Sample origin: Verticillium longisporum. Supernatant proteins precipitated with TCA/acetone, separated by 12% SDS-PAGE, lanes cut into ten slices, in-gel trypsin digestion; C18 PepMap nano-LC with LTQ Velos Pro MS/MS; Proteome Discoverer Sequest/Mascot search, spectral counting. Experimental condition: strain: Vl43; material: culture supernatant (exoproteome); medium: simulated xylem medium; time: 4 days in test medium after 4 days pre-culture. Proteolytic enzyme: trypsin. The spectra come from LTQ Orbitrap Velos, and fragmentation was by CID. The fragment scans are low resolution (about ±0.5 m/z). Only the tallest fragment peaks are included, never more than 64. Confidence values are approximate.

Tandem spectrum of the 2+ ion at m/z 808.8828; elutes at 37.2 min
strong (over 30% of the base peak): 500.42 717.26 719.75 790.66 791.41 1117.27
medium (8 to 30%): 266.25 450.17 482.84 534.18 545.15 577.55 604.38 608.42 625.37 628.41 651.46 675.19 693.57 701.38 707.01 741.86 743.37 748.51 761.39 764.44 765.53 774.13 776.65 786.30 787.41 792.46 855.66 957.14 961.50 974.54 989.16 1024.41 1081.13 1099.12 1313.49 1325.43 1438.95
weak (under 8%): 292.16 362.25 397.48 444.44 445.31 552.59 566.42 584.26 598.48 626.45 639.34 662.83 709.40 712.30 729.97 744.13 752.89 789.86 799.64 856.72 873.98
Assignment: GVDC(+57.02)SELDLQPVER
Match probability: 0.90
Modified residues: carbamidomethylation on C4; Chemical formula: C66H109N19O26S; Calculated mass: 1615.7512 Da; Cleavages seen: 4 of 13; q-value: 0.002; Order taken from the database: G1-L7, D8-L9, P11-V12, E13-R14
Annotation:
- y4, 500.42
- y5, 628.41
- b7, 761.39
- b10, 1117.27
- b12, 1313.49
- b7-H2O, 743.37
- a9, 961.50